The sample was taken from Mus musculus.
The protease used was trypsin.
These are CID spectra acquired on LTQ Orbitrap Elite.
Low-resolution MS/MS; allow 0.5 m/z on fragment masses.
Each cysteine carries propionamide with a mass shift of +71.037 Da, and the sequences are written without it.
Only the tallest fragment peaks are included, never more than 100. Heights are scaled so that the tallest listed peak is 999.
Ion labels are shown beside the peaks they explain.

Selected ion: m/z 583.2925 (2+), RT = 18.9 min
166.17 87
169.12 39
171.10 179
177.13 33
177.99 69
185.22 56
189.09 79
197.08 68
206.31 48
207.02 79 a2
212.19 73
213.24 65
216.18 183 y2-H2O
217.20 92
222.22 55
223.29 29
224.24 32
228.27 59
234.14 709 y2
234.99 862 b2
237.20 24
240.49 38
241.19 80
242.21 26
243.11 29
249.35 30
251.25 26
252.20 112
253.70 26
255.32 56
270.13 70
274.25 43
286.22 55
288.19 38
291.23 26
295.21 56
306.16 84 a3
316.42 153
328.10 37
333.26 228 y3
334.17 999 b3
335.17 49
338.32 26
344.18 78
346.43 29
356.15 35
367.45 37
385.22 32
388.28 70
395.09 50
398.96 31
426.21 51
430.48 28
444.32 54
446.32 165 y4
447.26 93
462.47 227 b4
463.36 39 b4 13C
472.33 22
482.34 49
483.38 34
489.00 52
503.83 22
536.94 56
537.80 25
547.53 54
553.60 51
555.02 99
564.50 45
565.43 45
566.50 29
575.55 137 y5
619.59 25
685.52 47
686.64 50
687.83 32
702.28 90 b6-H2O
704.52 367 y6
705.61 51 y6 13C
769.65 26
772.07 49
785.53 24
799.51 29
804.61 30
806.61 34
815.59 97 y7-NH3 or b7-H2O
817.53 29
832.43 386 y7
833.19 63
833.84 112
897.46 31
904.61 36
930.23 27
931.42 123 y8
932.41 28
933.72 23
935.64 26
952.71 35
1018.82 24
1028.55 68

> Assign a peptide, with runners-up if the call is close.
M[Oxidation]SVQEEIVSK
Confidence: 0.99
Competing matches: n/a